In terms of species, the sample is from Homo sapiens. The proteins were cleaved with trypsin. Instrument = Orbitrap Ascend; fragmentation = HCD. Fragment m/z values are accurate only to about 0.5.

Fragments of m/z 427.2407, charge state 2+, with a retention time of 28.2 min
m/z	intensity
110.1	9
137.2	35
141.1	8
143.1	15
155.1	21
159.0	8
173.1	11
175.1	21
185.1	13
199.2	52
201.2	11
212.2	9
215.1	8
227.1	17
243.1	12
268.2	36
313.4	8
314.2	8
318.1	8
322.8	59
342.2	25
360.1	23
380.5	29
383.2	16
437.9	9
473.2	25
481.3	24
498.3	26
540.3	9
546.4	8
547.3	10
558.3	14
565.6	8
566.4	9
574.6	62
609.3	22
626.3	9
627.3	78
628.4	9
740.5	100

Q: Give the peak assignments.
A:
137.2  y_1-H2O
155.1  y_1
199.2  a_2
227.1  b_2
268.2  y_2
314.2  y_5++
383.2  y_3
498.3  y_4
609.3  y_5-H2O
627.3  y_5
628.4  y_5 M+1
740.5  y_6

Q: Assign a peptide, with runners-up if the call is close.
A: ILEDDLK(+8.01) - secure, 99%

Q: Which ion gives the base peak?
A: The m/z 740.5 peak is y_6, meaning the last 6 residues (LEDDLK), charge 1+.

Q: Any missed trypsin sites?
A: The peptide contains none.

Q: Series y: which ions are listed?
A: y1, y2, y3, y4, y5 and y6.

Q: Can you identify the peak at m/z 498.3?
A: For m/z 498.3, the assignment is y_4: the last 4 residues (DDLK), charge 1+.